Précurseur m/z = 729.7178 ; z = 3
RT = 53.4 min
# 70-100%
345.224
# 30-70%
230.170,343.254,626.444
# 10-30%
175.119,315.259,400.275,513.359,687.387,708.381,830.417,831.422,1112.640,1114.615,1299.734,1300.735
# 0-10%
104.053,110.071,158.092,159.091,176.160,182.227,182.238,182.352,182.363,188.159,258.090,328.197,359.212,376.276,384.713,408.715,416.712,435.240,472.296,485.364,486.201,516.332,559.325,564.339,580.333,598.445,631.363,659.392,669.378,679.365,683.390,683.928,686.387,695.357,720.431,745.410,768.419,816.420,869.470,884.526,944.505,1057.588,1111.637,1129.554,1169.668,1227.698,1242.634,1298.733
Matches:
- (tmt)-LPENWMEILHDGM(ox)K(tmt) [55%]
- (tmt)-LPENWM(ox)EILHDGMK(tmt) [45%]
Observed mass: 2186.132 Da
Fragment matches (best match): 104.053 imm(M), 110.071 imm(H), 159.091 imm(W), 230.170 tag ion, 315.259 a1, 343.254 b1, 376.276 y1, 384.713 y5-CH4SO 2+, 416.712 y5 2+, 516.332 y3-CH4SO, 580.333 y3, 631.363 y4-CH4SO, 683.390 b4, 695.357 y4, 708.381 prec-CH4SO 3+, 768.419 y5-CH4SO, 869.470 b5, 1129.554 b7, 1242.634 b8
Likely also present: (tmt)-LGLLPC(cam)LDGIR (2+), giving 175.119 y1, 345.224 y3, 400.275 b2, 513.359 b3, 626.444 b4, 830.417 y7, 1111.637 b8

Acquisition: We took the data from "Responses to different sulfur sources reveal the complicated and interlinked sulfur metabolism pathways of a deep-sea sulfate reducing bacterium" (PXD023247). The sample is from Oceanidesulfovibrio marinus. The sample: run type: fraction series; strain: CS1; material: cells. Enzyme: trypsin. These are HCD spectra acquired on Q Exactive Plus.